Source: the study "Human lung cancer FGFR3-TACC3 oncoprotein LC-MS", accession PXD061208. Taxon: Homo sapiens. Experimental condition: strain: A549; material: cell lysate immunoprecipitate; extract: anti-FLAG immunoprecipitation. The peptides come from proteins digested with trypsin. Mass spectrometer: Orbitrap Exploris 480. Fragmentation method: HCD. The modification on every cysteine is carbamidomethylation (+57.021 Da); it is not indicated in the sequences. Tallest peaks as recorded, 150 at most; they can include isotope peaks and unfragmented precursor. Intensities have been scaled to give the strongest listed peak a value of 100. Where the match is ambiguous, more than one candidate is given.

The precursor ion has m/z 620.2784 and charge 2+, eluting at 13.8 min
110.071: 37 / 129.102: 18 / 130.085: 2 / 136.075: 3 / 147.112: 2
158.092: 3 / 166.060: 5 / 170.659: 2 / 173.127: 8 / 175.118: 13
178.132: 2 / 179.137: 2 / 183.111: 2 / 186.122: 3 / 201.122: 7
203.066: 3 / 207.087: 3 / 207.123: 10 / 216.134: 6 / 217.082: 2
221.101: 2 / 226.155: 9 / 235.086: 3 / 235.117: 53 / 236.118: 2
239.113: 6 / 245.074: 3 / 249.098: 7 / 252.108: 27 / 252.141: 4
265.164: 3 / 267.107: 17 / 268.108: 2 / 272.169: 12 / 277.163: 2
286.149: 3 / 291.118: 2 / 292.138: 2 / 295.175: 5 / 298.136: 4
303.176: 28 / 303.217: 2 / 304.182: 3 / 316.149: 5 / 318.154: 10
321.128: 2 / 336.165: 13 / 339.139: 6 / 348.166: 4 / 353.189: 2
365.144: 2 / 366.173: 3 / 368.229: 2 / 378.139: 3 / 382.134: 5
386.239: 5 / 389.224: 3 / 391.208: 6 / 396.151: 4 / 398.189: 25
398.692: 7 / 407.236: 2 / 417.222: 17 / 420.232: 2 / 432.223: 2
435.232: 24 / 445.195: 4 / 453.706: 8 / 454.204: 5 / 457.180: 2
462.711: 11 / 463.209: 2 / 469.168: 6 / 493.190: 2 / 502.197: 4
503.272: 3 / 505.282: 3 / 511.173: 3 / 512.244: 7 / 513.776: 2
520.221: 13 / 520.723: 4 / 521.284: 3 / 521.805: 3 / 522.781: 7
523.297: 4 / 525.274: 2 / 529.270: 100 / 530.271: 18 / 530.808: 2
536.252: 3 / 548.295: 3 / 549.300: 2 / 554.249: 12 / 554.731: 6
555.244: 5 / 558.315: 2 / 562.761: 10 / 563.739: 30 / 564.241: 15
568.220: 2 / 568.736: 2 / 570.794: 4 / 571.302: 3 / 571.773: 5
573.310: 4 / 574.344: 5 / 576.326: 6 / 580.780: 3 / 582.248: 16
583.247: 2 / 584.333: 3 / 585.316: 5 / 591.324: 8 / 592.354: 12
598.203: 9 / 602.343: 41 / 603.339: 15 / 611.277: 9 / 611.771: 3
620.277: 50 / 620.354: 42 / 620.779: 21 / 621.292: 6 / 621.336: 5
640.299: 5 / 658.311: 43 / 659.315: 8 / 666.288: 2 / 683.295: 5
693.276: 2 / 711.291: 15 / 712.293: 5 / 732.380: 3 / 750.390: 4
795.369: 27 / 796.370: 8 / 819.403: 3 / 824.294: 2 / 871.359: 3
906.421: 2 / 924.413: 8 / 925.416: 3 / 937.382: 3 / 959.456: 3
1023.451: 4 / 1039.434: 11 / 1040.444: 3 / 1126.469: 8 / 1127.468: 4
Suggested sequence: LSDEHEPEQR
Certainty: high
Modifications: none
Formula: C50H78N16O21
Error: -8.5 ppm
Matched intensity: 54%
Interpreted peaks: 529.270: y4, 620.277: precursor^2, 658.311: y5, 110.071: imm H, 563.739: y9^2, 303.176: y2, 795.369: y6, 398.189: y6^2, 620.779: precursor^2+i, 530.271: y4+i, 267.107: internal-EH, 582.248: b5, 711.291: b6, 564.241: y9^2+i, 520.221: y8^2, 175.118: y1, 462.711: y7^2, 1039.434: y8, 611.277: precursor-H2O^2, 173.127: a2, 659.315: y5+i, 1126.469: y9, 796.370: y6+i, 453.706: y7-H2O^2, 924.413: y7, 398.692: y6^2+i, 249.098: internal-EH-H2O, 512.244: y4-NH3, 201.122: b2, 239.113: internal-EH-CO, 554.731: y9-H2O^2, 469.168: internal-SDEH, 683.295: a6, 316.149: b3, 712.293: b6+i, 640.299: y5-H2O, 382.134: internal-DEH, 454.204: y7-H2O^2+i, 396.151: internal-EHE, 298.136: b3-H2O, 445.195: b4, 520.723: y8^2+i, 1127.468: y9+i, 1040.444: y8+i, 378.139: internal-EHE-H2O, 158.092: y1-NH3, 511.173: internal-DEHE, 245.074: internal-DE, 203.066: internal-SD, 286.149: y2-NH3, 937.382: b8, 304.182: y2+i, 925.416: y7+i, 583.247: b5+i, 463.209: y7^2+i, 693.276: b6-H2O, 183.111: b2-H2O, 268.108: internal-EH+i, 217.082: internal-DE-CO